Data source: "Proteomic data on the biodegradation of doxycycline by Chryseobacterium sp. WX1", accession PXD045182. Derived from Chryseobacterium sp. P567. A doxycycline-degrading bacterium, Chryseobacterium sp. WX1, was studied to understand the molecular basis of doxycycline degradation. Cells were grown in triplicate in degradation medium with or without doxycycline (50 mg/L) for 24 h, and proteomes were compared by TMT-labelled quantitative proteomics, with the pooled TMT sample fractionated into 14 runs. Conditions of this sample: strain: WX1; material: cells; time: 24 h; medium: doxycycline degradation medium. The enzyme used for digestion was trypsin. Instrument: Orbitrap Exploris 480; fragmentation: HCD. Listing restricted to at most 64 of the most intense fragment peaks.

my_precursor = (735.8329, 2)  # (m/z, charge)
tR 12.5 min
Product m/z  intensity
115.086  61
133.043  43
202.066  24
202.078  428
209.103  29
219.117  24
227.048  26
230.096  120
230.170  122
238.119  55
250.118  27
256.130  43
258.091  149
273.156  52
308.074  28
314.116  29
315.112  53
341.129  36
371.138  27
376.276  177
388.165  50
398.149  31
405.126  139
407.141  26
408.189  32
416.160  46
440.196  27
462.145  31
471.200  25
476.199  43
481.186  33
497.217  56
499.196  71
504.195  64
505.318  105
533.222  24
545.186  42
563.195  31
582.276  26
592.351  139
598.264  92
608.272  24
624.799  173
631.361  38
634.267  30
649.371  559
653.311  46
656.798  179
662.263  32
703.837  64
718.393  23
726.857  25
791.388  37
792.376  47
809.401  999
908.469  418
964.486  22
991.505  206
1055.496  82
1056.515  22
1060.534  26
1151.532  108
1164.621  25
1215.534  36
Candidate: TGPC(cam)M(ox)VC(cam)GSEK(tmt) [very strong]
Modified residues: carbamidomethylation on C4, oxidation on M5, carbamidomethylation on C7 and a TMT 6/10/11-plex tag on K11; Elemental formula: C55[13C]4H100N15[15N]O21S3; Share of listed intensity explained: 79%; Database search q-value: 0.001; Order taken from the database: T1-G2
Labelled peaks: {"y5": 809.401, "y4": 649.371, "y6": 908.469, "y7-64": 991.505, "y9^2": 656.798, "y1": 376.276, "y9-64^2": 624.799, "internal PC(cam)": 258.091, "internal PC(cam)M(ox)": 405.126, "y3": 592.351, "whole tag": 230.170, "internal PC(cam)-28": 230.096, "y8-64": 1151.532, "y2": 505.318, "b6-64": 598.264, "y7": 1055.496, "b5-64": 499.196, "precursor-64^2": 703.837, "internal PC(cam)M(ox)V": 504.195, "b3-18": 238.119, "internal GPC(cam)": 315.112, "a4": 388.165, "y5-17": 792.376, "b4": 416.160, "immonium C(cam)": 133.043, "b3": 256.130, "b5-18": 545.186, "y4-18": 631.361, "y5-18": 791.388, "y8": 1215.534, "b6": 662.263, "b5": 563.195, "internal GPC(cam)M(ox)": 462.145, "b4-18": 398.149, "a6": 634.267, "internal C(cam)M(ox)": 308.074, "internal C(cam)M(ox)V": 407.141, "y8^2": 608.272}